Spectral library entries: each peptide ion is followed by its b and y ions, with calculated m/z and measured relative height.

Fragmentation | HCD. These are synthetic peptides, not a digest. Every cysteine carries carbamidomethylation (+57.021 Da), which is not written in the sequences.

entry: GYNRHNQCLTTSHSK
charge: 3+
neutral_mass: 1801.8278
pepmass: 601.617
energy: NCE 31
mz: [1143.511, 1061.504, 933.446, 828.868, 791.879, 785.352, 773.415, 742.338, 716.823, 660.331, 628.295, 622.783, 588.277, 572.259, 559.283, 515.717, 458.236, 435.702, 371.673, 371.204, 314.651, 234.145, 147.113]
intensity: [14, 15, 61, 22, 39, 24, 40, 14, 27, 100, 53, 20, 16, 50, 40, 90, 14, 90, 72, 15, 16, 59, 30]
annotation: ["b9+", "y9+", "y8+", "b14++", "y13++", "b13++", "y7+", "b6+", "b12++", "y6+", "b5+", "b10++", "y10++", "b9++", "y5+", "b8++", "y4+", "b7++", "b6++", "y3+", "b5++", "y2+", "y1+"]

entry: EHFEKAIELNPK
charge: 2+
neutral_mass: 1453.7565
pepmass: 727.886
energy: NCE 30
mz: [1211.605, 1188.662, 1097.563, 1041.594, 984.479, 912.551, 855.436, 784.456, 742.352, 713.419, 671.315, 663.364, 606.306, 600.335, 594.835, 543.220, 471.293, 456.779, 414.177, 358.208, 267.109, 244.166, 147.113]
intensity: [26, 75, 10, 36, 12, 35, 12, 38, 12, 18, 8, 50, 2, 18, 18, 21, 22, 2, 41, 20, 87, 100, 11]
annotation: ["b10+", "y10+", "b9+", "y9+", "b8+", "y8+", "b7+", "y7+", "b6+", "y6+", "b5+", "y11++", "b10++", "y5+", "y10++", "b4+", "y4+", "y8++", "b3+", "y3+", "b2+", "y2+", "y1+"]

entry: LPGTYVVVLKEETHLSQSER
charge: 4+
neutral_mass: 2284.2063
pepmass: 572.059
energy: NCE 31
mz: [1215.560, 1086.517, 1038.042, 1009.531, 959.007, 957.475, 877.476, 856.427, 827.942, 783.930, 778.407, 730.413, 728.873, 724.715, 719.368, 692.364, 672.331, 639.674, 631.345, 608.284, 606.284, 585.320, 552.297, 532.277, 522.956, 519.252, 486.251, 479.241, 448.557, 428.717, 391.194, 360.188, 304.162, 211.144, 175.119]
intensity: [12, 8, 8, 8, 14, 12, 31, 16, 72, 3, 71, 16, 80, 54, 70, 59, 70, 26, 11, 37, 100, 13, 10, 3, 8, 33, 10, 35, 10, 9, 24, 3, 2, 18, 30]
annotation: ["y10+", "y9+", "y18++", "y17++", "y16++", "y8+", "y15++", "y7+", "y14++", "b14++", "y13++", "b7+", "y12++", "y19+++", "y6+", "y18+++", "y11++", "y16+++", "b6+", "y10++", "y5+", "y15+++", "y14+++", "b5+", "b14+++", "y4+", "y12+++", "y8++", "y11+++", "y7++", "y3+", "y6++", "y2+", "b2+", "y1+"]

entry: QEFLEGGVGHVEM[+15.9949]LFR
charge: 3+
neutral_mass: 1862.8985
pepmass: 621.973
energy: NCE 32
mz: [1004.498, 947.477, 810.418, 803.906, 730.372, 711.349, 673.830, 609.308, 582.307, 502.753, 474.242, 405.177, 258.108, 175.119]
intensity: [35, 9, 40, 34, 44, 45, 99, 100, 9, 43, 28, 10, 31, 32]
annotation: ["y8+", "y7+", "y6+", "y14++", "y13++", "y5+", "y12++", "y11++", "y4+", "y8++", "y7++", "b3+", "b2+", "y1+"]

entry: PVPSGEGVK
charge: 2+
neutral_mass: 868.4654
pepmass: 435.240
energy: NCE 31
mz: [772.420, 673.352, 576.299, 489.267, 432.245, 386.714, 337.179, 303.203, 246.181, 197.128, 147.113]
intensity: [2, 100, 15, 8, 1, 1, 39, 8, 1, 26, 6]
annotation: ["y8+", "y7+", "y6+", "y5+", "y4+", "y8++", "y7++", "y3+", "y2+", "b2+", "y1+"]

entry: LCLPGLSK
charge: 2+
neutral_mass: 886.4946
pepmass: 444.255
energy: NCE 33
mz: [774.418, 614.387, 501.303, 404.250, 387.713, 347.229, 274.122, 251.155, 234.145, 147.113]
intensity: [39, 48, 100, 11, 7, 10, 86, 22, 30, 63]
annotation: ["y7+", "y6+", "y5+", "y4+", "y7++", "y3+", "b2+", "y5++", "y2+", "y1+"]

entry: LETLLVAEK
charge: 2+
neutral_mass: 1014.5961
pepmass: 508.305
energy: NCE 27
mz: [902.519, 773.477, 672.429, 669.418, 570.350, 559.345, 457.266, 446.261, 387.242, 347.193, 344.182, 336.718, 276.155, 243.134, 147.113]
intensity: [20, 100, 14, 1, 1, 22, 3, 13, 2, 12, 8, 1, 3, 48, 3]
annotation: ["y8+", "y7+", "y6+", "b6+", "b5+", "y5+", "b4+", "y4+", "y7++", "y3+", "b3+", "y6++", "y2+", "b2+", "y1+"]

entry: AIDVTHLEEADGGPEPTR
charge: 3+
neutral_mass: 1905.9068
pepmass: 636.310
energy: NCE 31
mz: [1308.607, 1270.591, 1194.564, 1157.507, 1079.537, 1028.464, 1008.500, 899.422, 879.457, 861.900, 828.385, 804.387, 754.852, 750.414, 713.358, 704.329, 656.336, 637.330, 599.315, 504.753, 502.262, 500.271, 373.219, 328.672, 300.161, 300.155, 276.167, 185.128, 175.119]
intensity: [10, 11, 5, 18, 8, 13, 18, 15, 12, 100, 30, 13, 16, 9, 59, 17, 25, 5, 73, 4, 12, 4, 72, 13, 81, 81, 4, 48, 17]
annotation: ["b13+", "y12+", "b11+", "y11+", "b10+", "y10+", "b9+", "y9+", "b8+", "y16++", "y8+", "y15++", "y14++", "b7+", "y7+", "y13++", "y6+", "b6+", "y5+", "b9++", "y4+", "b5+", "y3+", "y6++", "y5++", "b3+", "y2+", "b2+", "y1+"]

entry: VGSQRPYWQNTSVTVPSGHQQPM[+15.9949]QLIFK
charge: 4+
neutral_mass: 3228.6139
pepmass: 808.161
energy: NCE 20
mz: [1102.543, 1064.546, 1044.189, 1025.182, 1007.525, 974.484, 957.001, 953.485, 913.485, 901.451, 863.951, 852.429, 813.427, 788.405, 763.893, 752.371, 710.033, 702.836, 659.320, 608.797, 551.775, 528.289, 147.113]
intensity: [11, 24, 10, 7, 25, 15, 65, 8, 38, 11, 87, 10, 25, 12, 100, 13, 5, 20, 41, 26, 27, 12, 6]
annotation: ["b9+", "y19++", "y27+++", "y26+++", "y18++", "b8+", "y17++", "y24+++", "y16++", "y23+++", "y15++", "b15++", "y14++", "b7+", "y13++", "b13++", "y19+++", "b12++", "b11++", "b10++", "b9++", "b5+", "y1+"]

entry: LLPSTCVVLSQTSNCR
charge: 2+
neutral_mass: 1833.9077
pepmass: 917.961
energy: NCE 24
mz: [1608.747, 1511.694, 1424.662, 1323.614, 1299.698, 1198.650, 1163.584, 1070.591, 1064.515, 983.559, 965.447, 870.475, 861.419, 852.363, 804.877, 771.407, 765.331, 756.351, 712.835, 672.339, 637.272, 536.225, 449.193, 335.150, 324.228, 227.175, 175.119]
intensity: [5, 1, 2, 4, 1, 1, 4, 1, 10, 3, 11, 4, 3, 14, 100, 2, 4, 1, 1, 1, 4, 2, 1, 1, 1, 3, 1]
annotation: ["y14+", "y13+", "y12+", "y11+", "b12+", "b11+", "y10+", "b10+", "y9+", "b9+", "y8+", "b8+", "y15++", "y7+", "y14++", "b7+", "y6+", "y13++", "y12++", "b6+", "y5+", "y4+", "y3+", "y2+", "b3+", "b2+", "y1+"]